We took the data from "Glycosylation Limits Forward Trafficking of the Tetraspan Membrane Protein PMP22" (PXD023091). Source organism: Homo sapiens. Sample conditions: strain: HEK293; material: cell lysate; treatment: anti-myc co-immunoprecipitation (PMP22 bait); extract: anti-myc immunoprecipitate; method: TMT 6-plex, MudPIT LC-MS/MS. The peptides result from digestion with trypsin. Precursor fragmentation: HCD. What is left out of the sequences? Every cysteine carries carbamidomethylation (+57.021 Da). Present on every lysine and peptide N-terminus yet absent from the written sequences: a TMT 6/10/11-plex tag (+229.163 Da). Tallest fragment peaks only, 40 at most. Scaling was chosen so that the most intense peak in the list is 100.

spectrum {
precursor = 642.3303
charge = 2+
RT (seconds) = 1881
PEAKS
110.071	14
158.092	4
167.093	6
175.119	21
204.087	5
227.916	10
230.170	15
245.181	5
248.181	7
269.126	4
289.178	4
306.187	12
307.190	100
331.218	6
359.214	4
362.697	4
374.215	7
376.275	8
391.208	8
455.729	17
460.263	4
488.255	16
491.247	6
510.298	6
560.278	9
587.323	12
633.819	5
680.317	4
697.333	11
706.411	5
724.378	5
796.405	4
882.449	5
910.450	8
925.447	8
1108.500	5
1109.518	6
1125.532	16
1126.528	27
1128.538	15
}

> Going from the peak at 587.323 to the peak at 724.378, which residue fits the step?
The match is histidine (H): gap 137.055, residue mass 137.059.

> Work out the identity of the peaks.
{"Imm-H": 110.071, "y1-NH3": 158.092, "y1": 175.119, "tag ion": 230.170, "a1": 331.218, "b1": 359.214, "b4++": 362.697, "y3": 374.215, "b5++": 391.208, "b6++": 455.729, "a2": 460.263, "b2": 488.255, "b7++": 491.247, "y5": 560.278, "b3": 587.323, "parent-NH3++": 633.819, "y6-NH3": 680.317, "y6": 697.333, "b4": 724.378, "y7": 796.405, "a6": 882.449, "b6": 910.450, "y8": 925.447}

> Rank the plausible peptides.
EEVHGEAQR
Conf.: 99%
Competing matches: none close

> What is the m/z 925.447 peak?
The ion observed at m/z 925.447 is y8. It represents the last 8 residues (EVHGEAQR), charge 1+.

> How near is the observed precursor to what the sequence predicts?
The theoretical m/z is 642.3307, which gives an error of -0.6 ppm.

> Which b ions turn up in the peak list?
b1, b2, b3, b4, b5, b6 and b7.

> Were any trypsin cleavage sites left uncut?
No site was missed.